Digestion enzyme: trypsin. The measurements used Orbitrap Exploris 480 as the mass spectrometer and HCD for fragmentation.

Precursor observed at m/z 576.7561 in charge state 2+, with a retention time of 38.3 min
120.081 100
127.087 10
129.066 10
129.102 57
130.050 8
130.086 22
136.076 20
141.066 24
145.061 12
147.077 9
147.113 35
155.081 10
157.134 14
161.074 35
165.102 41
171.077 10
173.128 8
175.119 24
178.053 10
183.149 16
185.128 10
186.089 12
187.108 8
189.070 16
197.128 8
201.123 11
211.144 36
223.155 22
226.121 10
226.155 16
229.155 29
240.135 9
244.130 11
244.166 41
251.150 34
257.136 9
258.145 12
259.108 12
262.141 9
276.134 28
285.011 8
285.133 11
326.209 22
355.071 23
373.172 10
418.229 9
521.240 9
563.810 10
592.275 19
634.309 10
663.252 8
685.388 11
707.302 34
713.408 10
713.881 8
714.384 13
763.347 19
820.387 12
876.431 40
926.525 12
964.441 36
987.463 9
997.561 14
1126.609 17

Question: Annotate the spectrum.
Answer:
m/z 147.113: y1
m/z 262.141: y2
m/z 521.240: y4
m/z 592.275: y5
m/z 707.302: y6
m/z 820.387: y7
m/z 964.441: y9
m/z 189.070: b2
m/z 129.102: y1-H2O
m/z 130.086: y1-NH3
m/z 244.130: y2-H2O
m/z 373.172: y3-NH3
m/z 161.074: a2
m/z 240.135: internal GSI-H2O
m/z 258.145: internal GSI

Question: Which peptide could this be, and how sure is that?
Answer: GMGSIDAMQDK
Posterior probability: 0.99

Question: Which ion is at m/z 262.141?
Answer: At m/z 262.141: y2, corresponding to the last 2 residues (DK), charge 1+.

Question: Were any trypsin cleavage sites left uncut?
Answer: Missed sites: 0.

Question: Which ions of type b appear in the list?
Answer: b2.

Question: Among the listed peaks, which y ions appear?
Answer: y1, y2, y4, y5, y6, y7 and y9.